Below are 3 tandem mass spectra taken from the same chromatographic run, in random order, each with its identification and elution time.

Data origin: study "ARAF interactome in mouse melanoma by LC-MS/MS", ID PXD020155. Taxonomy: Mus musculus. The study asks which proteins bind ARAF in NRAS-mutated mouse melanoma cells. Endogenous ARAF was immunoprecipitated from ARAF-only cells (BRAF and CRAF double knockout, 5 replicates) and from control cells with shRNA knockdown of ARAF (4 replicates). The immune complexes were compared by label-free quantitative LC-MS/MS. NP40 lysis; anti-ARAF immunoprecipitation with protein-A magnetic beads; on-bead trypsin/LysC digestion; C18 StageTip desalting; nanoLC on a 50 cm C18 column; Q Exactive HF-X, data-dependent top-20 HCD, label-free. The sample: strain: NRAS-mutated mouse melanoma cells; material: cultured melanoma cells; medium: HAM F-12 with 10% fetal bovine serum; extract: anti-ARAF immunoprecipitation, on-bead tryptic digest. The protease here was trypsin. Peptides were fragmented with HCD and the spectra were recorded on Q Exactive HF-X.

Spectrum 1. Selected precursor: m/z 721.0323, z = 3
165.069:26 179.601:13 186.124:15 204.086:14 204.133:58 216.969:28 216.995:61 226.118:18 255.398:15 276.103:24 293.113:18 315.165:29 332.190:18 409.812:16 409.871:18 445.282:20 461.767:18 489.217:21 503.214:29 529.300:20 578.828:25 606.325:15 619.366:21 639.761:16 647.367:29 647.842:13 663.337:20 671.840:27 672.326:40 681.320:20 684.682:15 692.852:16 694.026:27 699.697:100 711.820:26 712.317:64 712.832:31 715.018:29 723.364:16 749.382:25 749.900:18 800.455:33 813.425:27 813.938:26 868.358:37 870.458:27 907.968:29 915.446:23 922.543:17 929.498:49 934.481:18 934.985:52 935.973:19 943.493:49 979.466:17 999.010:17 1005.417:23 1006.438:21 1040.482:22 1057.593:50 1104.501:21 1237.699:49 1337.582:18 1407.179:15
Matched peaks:
| m/z | ion |
|---|---|
| 204.133 | y(2) |
| 332.190 | y(3) |
| 445.282 | y(4) |
| 800.455 | y(7) |
| 929.498 | y(8) |
| 1057.593 | y(9) |
| 529.300 | y(9)^2 |
| 578.828 | y(10)^2 |
| 647.367 | y(11)^2 |
| 907.968 | y(15)^2 |
| 943.493 | y(16)^2 |
| 276.103 | b(2) |
| 868.358 | b(7) |
| 1005.417 | b(8) |
| 503.214 | b(8)^2 |
| 1104.501 | b(9) |
| 681.320 | b(11)^2 |
| 915.446 | b(15)^2 |
| 979.466 | b(16)^2 |
| 186.124 | y(2)-H2O |
| 315.165 | y(3)-NH3 |
| 934.481 | y(16)-H2O^2 |
| 934.985 | y(16)-NH3^2 |
| 999.010 | y(17)-NH3^2 |
| 1040.482 | b(9)-CH4SO |
| 699.697 | prec-CH4SO^3 |
| 715.018 | prec-H2O^3 |
Interpretation: M[Oxidation]QASYRDHVKEVQQLQGK
Confidence: almost certain, 99%
Recorded at 28.7 min

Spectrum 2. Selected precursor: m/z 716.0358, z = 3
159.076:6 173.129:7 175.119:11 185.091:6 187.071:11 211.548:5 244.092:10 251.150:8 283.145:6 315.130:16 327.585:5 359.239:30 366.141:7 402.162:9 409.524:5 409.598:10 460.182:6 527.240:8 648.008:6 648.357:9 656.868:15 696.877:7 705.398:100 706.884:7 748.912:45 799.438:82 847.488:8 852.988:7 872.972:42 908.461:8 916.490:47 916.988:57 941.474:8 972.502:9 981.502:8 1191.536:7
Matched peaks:
| m/z | ion |
|---|---|
| 175.119 | y(1) |
| 359.239 | y(3) |
| 656.868 | y(11)^2 |
| 705.398 | y(12)^2 |
| 748.912 | y(13)^2 |
| 799.438 | y(14)^2 |
| 872.972 | y(15)^2 |
| 916.490 | y(16)^2 |
| 187.071 | b(2) |
| 315.130 | b(3) |
| 402.162 | b(4) |
| 648.357 | y(11)-NH3^2 |
| 696.877 | y(12)-NH3^2 |
| 159.076 | a(2) |
| 185.091 | int(SP) |
| 244.092 | int(DQ) |
| 916.988 | y(16)^2+i |
Interpretation: ADQSFTSPPPRDFLLDIAR
Confidence: almost certain, 99%
Recorded at 77.0 min

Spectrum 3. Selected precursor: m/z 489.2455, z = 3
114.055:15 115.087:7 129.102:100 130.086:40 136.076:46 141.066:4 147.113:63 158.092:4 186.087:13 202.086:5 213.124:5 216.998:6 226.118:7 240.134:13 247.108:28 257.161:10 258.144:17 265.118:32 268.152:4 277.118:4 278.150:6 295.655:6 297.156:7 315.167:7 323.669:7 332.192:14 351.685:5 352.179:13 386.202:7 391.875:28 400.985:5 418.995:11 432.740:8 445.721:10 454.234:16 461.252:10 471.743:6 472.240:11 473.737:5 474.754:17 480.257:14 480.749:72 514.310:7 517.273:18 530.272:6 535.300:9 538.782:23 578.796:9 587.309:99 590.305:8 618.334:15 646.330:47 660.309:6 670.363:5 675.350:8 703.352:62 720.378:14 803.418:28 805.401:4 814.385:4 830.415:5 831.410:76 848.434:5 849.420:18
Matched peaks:
| m/z | ion |
|---|---|
| 514.310 | y(4) |
| 474.754 | y(7)^2 |
| 538.782 | y(8)^2 |
| 587.309 | y(9)^2 |
| 391.875 | y(9)^3 |
| 158.092 | y(1)-NH3 |
| 530.272 | y(8)-NH3^2 |
| 578.796 | y(9)-NH3^2 |
| 265.118 | a(2) |
| 660.309 | int(PQYRD) |
| 136.076 | imm(Y) |
Interpretation: EYPQYRDNKPR
Confidence: almost certain, 98%
Recorded at 20.3 min